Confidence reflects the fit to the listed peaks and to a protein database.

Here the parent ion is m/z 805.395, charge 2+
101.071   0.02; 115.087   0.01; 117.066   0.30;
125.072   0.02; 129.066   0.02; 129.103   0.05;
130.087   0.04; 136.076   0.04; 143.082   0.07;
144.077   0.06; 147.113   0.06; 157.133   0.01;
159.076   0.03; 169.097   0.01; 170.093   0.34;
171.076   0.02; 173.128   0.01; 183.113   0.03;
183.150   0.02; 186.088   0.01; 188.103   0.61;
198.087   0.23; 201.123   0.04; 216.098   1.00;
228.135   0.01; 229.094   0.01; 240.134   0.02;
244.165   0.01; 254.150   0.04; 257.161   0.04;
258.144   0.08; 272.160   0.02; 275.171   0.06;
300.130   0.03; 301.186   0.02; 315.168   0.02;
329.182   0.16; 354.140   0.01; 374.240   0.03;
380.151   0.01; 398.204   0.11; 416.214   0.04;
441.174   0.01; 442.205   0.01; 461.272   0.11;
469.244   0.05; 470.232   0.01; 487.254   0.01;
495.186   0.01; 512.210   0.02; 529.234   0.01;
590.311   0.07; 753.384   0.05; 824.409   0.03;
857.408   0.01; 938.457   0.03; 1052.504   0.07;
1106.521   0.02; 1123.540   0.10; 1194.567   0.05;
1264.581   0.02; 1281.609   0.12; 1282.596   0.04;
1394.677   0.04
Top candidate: [Carbamidomethyl]-SAISAANNAYESVQK, 75%
Measured neutral mass: 1608.775 Da
Annotated peaks:
101.071   0.02 <imm. Q>; 115.087   0.01 <internal-AA-CO>; 117.066   0.30 <a1>;
125.072   0.02 <?>; 129.066   0.02 <?>; 129.103   0.05 <y1-H2O>;
130.087   0.04 <y1-NH3>; 136.076   0.04 <imm. Y>; 143.082   0.07 <internal-AA>;
144.077   0.06 <?>; 147.113   0.06 <y1>; 157.133   0.01 <?>;
159.076   0.03 <internal-SA>; 169.097   0.01 <?>; 170.093   0.34 <?>;
171.076   0.02 <?>; 173.128   0.01 <internal-IS-CO>; 183.113   0.03 <internal-IS-H2O>;
183.150   0.02 <?>; 186.088   0.01 <internal-AN>; 188.103   0.61 <a2>;
198.087   0.23 <b2-H2O>; 201.123   0.04 <internal-IS>; 216.098   1.00 <b2>;
228.135   0.01 <internal-VQ>; 229.094   0.01 <internal-NN>; 240.134   0.02 <?>;
244.165   0.01 <?>; 254.150   0.04 <internal-AIS-H2O>; 257.161   0.04 <y2-H2O>;
258.144   0.08 <y2-NH3>; 272.160   0.02 <internal-AIS>; 275.171   0.06 <y2>;
300.130   0.03 <internal-ANN>; 301.186   0.02 <a3>; 315.168   0.02 <internal-SVQ>;
329.182   0.16 <b3>; 354.140   0.01 <?>; 374.240   0.03 <y3>;
380.151   0.01 <?>; 398.204   0.11 <b4-H2O>; 416.214   0.04 <b4>;
441.174   0.01 <?>; 442.205   0.01 <?>; 461.272   0.11 <y4>;
469.244   0.05 <b5-H2O>; 470.232   0.01 <?>; 487.254   0.01 <b5>;
495.186   0.01 <?>; 512.210   0.02 <?>; 529.234   0.01 <?>;
590.311   0.07 <y5>; 753.384   0.05 <y6>; 824.409   0.03 <y7>;
857.408   0.01 <b9>; 938.457   0.03 <y8>; 1052.504   0.07 <y9>;
1106.521   0.02 <y10-NH3>; 1123.540   0.10 <y10>; 1194.567   0.05 <y11>;
1264.581   0.02 <y12-NH3>; 1281.609   0.12 <y12>; 1282.596   0.04 <?>;
1394.677   0.04 <y13>

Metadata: Sample organism: Cupriavidus necator H16. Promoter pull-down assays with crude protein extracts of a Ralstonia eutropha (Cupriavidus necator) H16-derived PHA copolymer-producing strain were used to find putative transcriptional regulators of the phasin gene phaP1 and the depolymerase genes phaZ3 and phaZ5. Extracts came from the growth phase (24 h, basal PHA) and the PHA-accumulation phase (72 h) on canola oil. The sample: strain: Re2058/pCB113 (derived from H16); material: promoter pull-down eluate from crude protein extract; medium: mineral salts medium with canola oil and urea; treatment: promoter DNA pull-down. Digestion was done with trypsin. For these measurements the instrument was Q Exactive HF. Peaks come from MaxQuant's processed lists, in which most multiply charged fragments are given as 1+.